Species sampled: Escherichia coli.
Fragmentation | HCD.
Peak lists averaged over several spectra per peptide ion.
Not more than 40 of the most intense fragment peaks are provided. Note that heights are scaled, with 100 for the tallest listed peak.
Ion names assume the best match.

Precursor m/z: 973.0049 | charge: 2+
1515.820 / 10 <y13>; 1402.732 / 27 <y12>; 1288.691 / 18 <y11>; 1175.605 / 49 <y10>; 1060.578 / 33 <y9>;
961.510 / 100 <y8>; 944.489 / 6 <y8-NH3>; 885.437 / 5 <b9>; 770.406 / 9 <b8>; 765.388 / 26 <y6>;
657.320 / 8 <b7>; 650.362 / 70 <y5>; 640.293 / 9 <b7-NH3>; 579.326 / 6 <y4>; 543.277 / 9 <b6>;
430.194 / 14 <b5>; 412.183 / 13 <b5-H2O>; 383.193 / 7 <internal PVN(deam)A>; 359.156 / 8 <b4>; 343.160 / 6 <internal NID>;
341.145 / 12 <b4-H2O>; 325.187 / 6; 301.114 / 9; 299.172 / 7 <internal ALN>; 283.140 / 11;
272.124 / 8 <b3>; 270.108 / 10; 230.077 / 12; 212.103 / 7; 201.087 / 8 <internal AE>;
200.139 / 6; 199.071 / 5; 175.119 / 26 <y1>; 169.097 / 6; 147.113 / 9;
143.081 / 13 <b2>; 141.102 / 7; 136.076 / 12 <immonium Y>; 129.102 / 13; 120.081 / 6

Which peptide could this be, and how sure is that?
{"AAESALNIDVPVN(deam)AQYIR": "99%"}

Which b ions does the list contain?
b2, b3, b4, b5, b6, b7, b8 and b9.